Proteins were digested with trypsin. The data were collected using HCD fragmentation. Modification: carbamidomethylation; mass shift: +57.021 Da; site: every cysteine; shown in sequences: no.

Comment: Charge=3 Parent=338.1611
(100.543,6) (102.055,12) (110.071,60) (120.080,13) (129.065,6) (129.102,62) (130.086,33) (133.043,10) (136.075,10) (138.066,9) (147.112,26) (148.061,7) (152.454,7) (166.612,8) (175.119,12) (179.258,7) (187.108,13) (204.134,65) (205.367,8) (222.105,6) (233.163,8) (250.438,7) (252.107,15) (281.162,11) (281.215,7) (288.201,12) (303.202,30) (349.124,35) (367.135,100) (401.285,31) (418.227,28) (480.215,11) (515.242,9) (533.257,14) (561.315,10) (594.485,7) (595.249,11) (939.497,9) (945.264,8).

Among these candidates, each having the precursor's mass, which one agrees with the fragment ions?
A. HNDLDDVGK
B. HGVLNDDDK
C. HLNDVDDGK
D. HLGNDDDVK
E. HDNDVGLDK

A - HNDLDDVGK.

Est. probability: 99%
What each peak is: 110.071 = imm(H); 129.102 = y1-H2O; 130.086 = y1-NH3; 147.112 = y1; 187.108 = y2-NH3; 204.134 = y2; 252.107 = b2; 303.202 = y3; 349.124 = b3-H2O; 367.135 = b3; 418.227 = y4; 480.215 = b4; 515.242 = y5-H2O; 533.257 = y5; 595.249 = b5